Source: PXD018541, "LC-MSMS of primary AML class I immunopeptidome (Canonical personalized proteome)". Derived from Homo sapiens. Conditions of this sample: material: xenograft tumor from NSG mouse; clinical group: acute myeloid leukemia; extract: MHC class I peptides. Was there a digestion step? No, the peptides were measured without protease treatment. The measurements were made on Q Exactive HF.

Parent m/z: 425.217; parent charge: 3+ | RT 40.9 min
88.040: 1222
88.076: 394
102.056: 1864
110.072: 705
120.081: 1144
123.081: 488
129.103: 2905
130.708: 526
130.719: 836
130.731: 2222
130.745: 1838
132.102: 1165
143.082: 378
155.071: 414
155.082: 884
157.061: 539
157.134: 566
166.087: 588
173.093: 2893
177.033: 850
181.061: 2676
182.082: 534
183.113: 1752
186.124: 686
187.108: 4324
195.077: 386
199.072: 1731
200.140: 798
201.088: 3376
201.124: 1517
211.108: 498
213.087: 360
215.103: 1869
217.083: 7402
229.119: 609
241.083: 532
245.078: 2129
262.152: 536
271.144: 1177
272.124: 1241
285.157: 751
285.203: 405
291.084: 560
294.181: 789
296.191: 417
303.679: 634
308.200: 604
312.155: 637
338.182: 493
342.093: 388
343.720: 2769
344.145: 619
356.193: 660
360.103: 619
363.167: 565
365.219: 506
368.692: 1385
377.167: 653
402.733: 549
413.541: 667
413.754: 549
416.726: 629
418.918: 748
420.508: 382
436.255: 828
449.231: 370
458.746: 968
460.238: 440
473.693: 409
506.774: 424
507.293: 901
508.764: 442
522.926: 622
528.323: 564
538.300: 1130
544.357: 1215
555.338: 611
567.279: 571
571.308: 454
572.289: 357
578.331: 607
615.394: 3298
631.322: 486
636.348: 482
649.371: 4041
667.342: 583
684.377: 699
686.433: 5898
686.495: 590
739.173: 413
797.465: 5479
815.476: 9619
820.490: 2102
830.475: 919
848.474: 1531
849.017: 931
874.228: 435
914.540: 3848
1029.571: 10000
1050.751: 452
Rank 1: DEDVEAAQRKL, 99%
PTMs: none
Calculated monoisotopic mass: 1272.6310 Da
Share of listed intensity explained: 56%
Bonds covered: 7 of 10
Protein match: Differentially expressed in FDCP 6 homolog (DEF6, Q9H4E7)
Location: 523-533
Organism: Homo sapiens
Precursor neutral mass: 1272.629 Da
Interpreted peaks: a1 at 88.040; Imm-E at 102.056; y1 at 132.102; int AA at 143.082; int EA-28 at 173.093; int DV-28 at 187.108; y3-17(2+) at 200.140; int EA at 201.088; int VE-28 at 201.124; int VE-18 at 211.108; int DV at 215.103; a2 at 217.083; int VE at 229.119; b2 at 245.078; int EAA at 272.124; int RK at 285.203; y5(2+) at 308.200; b3-18 at 342.093; y6(2+) at 343.720; int EDV at 344.145; b3 at 360.103; y9-17(2+) at 506.774; y4 at 544.357; y5 at 615.394; y6 at 686.433; y7-18 at 797.465; y7 at 815.476; y8 at 914.540; y9 at 1029.571